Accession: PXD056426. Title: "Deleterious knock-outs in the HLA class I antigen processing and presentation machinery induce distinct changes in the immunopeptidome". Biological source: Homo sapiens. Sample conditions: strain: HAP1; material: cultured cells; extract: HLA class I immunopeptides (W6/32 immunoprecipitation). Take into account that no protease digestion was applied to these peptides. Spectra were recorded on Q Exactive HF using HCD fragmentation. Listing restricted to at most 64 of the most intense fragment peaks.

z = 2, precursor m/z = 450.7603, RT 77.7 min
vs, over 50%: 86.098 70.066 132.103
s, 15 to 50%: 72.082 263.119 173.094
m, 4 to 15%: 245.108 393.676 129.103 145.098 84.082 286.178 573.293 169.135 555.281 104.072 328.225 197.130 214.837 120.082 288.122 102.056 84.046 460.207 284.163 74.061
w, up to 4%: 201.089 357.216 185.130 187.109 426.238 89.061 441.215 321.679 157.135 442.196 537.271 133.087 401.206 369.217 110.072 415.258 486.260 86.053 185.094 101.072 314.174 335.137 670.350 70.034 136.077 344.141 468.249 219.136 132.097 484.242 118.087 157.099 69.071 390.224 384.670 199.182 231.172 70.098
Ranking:
* TAIAESPVI (99%)
Formula: C40H69N9O14; Precursor error: +10.7 ppm; Explained intensity: 72%; Protein match: Centrosomal protein of 192 kDa (CEP192, Q8TEP8); Protein positions: 1487-1495; Taxon: Homo sapiens; Precursor neutral mass: 899.506 Da; Order taken from the database: T1-A2
Fragment annotation: imm(P) 70.066 | imm(V) 72.082 | a1 74.061 | imm(E-18) 84.046 | imm(L/I) 86.098 | imm(E) 102.056 | y1 132.103 | a2 145.098 | int SP-28 157.099 | int AI-28 157.135 | int PV-28 169.135 | b2 173.094 | int SP 185.094 | int AI 185.130 | int PV 197.130 | int AE 201.089 | y2 231.172 | int SPV 284.163 | b3 286.178 | int AES 288.122 | int IAE 314.174 | y3 328.225 | b4 357.216 | int IAES 401.206 | y4 415.258 | b5-18 468.249 | b5 486.260 | b6-18 555.281 | b6 573.293 | b7 670.350